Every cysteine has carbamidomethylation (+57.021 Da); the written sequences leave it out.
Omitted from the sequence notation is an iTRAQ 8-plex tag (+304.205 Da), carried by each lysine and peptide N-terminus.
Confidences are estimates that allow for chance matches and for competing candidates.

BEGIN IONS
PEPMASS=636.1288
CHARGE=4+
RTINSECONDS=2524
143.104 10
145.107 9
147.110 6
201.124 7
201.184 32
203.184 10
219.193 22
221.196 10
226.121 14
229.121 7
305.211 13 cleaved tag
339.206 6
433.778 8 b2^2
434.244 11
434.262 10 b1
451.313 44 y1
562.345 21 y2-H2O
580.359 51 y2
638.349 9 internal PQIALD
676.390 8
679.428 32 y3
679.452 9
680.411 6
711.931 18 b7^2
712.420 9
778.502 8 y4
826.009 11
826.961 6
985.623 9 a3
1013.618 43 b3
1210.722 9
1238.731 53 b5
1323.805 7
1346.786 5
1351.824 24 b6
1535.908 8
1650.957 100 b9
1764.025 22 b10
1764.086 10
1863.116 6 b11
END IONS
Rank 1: EKFPQIALDLVVEK [very strong]
Mods: only the fixed ones
Precursor mass error: -19.1 ppm
Explained intensity: 67%
Bonds covered: 11 of 13

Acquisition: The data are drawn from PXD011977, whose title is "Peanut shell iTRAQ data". Derived from Arachis hypogaea. Sample conditions: run type: fraction series; material: shell; extract: high-pH reversed-phase peptide fraction; itraq channels: mixed treatment conditions. Digestion of the proteins employed trypsin. Data were collected on TripleTOF 5600.